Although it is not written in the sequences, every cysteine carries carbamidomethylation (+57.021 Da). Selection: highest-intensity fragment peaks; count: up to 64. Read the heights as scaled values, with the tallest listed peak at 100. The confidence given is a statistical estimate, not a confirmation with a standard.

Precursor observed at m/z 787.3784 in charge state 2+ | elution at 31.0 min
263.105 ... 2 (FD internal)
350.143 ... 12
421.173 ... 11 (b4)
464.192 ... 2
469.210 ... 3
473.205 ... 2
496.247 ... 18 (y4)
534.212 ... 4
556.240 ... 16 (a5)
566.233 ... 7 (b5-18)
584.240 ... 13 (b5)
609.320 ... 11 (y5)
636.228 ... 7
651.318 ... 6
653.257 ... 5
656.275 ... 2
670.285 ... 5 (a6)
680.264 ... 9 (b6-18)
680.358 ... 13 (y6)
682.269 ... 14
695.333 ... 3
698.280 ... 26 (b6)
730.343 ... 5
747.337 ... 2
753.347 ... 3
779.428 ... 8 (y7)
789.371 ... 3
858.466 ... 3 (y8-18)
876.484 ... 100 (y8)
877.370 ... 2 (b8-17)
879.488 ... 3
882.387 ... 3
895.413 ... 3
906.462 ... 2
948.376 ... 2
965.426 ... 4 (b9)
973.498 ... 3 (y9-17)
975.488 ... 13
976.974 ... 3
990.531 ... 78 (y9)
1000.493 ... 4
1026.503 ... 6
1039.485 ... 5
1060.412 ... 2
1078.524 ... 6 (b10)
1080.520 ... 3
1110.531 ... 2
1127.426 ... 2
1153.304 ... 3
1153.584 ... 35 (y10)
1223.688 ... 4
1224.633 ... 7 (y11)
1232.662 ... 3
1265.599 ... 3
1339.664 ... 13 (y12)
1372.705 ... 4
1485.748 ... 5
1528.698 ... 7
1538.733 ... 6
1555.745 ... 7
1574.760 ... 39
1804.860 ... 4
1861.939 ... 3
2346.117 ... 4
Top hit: SFDAYNPVALGEYK
Estimated confidence: 99%
Not ruled out: -
PTMs: none
Intensity explained: 64%
Bond coverage: 9 of 13
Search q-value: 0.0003
Neutral mass: 1572.742 Da
Residues whose order the peaks leave open: S1-F2, G11-K14

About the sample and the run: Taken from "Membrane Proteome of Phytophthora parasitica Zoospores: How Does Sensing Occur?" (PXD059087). The sample was taken from Phytophthora nicotianae. Conditions of this sample: material: zoospore cell body membrane fraction; time: zoospore stage; medium: V8 liquid medium, then 2% water agar for 7 days, zoospores released in water; extract: membrane-enriched (Mem-PER), SDS-PAGE gel band in-gel tryptic digest. Proteins were cut into peptides with trypsin. Recorded on timsTOF Pro.